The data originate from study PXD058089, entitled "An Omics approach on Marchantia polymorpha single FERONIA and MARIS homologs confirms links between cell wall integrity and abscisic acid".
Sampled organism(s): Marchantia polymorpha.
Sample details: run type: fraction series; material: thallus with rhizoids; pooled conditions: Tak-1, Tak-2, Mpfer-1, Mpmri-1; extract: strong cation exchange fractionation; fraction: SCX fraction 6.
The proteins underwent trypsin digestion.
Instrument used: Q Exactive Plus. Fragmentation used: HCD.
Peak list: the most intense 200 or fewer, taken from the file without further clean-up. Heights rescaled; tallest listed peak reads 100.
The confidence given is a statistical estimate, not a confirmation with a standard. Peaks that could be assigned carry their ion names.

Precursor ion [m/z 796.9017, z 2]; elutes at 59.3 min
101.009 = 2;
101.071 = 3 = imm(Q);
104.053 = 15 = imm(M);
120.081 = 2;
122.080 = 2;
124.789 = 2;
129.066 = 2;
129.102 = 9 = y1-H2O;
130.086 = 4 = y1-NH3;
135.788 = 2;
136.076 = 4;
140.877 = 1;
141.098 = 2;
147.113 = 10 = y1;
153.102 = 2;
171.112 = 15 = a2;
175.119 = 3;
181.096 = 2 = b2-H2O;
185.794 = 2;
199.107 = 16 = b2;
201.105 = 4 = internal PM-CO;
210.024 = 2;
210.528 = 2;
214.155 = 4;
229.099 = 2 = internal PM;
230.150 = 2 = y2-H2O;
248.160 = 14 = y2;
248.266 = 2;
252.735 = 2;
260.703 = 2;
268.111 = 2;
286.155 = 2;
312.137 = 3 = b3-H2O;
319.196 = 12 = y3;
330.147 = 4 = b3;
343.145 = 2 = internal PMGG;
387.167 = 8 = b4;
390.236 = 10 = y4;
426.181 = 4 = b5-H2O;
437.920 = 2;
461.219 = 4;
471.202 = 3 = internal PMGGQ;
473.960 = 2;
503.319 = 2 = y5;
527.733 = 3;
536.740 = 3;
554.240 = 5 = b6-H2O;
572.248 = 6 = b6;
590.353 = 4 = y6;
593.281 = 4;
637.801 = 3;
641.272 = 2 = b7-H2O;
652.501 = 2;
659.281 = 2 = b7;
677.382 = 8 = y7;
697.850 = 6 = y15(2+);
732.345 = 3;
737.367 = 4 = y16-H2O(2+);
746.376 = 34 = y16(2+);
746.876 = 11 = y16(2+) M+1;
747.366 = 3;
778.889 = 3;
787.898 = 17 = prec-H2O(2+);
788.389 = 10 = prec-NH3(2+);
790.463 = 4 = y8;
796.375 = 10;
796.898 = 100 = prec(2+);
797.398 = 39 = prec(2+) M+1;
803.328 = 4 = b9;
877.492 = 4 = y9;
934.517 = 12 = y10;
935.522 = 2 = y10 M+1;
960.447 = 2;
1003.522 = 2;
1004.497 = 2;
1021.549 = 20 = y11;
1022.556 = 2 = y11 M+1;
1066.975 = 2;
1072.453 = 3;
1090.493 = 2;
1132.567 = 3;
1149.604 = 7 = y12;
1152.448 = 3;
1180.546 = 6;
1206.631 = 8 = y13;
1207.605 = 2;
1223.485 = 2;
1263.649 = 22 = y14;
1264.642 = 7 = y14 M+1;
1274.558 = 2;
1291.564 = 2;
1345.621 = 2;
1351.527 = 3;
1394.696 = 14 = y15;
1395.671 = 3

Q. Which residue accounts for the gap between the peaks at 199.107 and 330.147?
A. The spacing comes out at 131.040. That corresponds to methionine (M), residue mass 131.040.

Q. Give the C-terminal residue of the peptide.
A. Lysine, i.e. K.

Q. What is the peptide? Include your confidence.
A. TPMGGQSGSLSSLAATK
How sure: 99%